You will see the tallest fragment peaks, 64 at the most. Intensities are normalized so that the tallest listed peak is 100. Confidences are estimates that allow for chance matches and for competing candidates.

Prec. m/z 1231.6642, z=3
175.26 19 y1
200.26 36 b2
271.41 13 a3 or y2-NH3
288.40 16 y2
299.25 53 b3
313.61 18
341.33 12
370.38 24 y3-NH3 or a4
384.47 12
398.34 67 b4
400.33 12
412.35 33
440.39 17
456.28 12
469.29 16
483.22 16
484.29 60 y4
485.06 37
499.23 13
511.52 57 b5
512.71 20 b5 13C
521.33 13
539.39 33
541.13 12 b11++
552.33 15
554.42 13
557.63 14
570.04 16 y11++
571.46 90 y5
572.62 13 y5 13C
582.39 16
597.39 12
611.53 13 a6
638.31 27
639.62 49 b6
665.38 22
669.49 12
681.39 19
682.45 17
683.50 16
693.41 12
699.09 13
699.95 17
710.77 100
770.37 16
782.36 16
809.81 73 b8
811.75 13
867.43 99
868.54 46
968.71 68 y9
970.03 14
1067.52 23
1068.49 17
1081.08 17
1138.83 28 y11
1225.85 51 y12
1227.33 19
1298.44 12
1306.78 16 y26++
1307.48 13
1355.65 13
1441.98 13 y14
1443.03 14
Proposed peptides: {"AQVVLQAVTAVQTANTPLSGTTVSESAVTPAQSPVLR isolated at M+1": "weak, 50%", "AQVVLQAVTAVQTAN[Deamidated]TPLSGTTVSESAVTPAQSPVLR": "very weak, 20%", "AQVVLQAVTAVQ[Deamidated]TANTPLSGTTVSESAVTPAQSPVLR": "very weak, 15%", "none of these": "very weak, 15%"}
Organism: Mus musculus
Measured neutral mass: 3691.971 Da (M+1 peak)

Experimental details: Species listed for the study: Homo sapiens and Mus musculus. Digestion protease: trypsin. MS2 spectra: HCD, acquired on Orbitrap Fusion Lumos. Expect fragment mass errors of up to 0.5 m/z.